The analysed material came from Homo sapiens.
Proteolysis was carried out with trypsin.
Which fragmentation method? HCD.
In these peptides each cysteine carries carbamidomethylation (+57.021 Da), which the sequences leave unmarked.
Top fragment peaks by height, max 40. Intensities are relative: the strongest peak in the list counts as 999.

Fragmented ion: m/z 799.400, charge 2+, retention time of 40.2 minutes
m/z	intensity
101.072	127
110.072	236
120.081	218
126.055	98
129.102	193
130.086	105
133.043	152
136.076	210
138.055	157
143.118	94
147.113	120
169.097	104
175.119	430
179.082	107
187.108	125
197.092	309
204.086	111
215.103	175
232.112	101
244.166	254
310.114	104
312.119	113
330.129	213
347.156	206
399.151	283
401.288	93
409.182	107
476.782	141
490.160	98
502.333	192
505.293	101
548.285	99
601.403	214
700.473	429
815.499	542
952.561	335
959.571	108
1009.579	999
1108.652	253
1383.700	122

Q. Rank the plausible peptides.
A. (+42.01)-ATDCVGHDVVTLLR
Match confidence: 0.90

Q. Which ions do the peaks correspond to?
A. 175.12 is y1, 401.29 is y3, 502.33 is y4, 601.40 is y5, 700.47 is y6, 815.50 is y7, 952.56 is y8, 476.78 is y8²⁺, 1009.58 is y9, 505.29 is y9²⁺, 1108.65 is y10, 1383.70 is y12, 215.10 is b2, 330.13 is b3, 490.16 is b4, 197.09 is b2-H2O, 312.12 is b3-H2O, 187.11 is a2, 310.11 is internal-GHD, 409.18 is internal-VGHD, 110.07 is immonium H, 133.04 is immonium C(cam)

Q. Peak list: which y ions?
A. y1, y3, y4, y5, y6, y7, y8, y9, y10 and y12.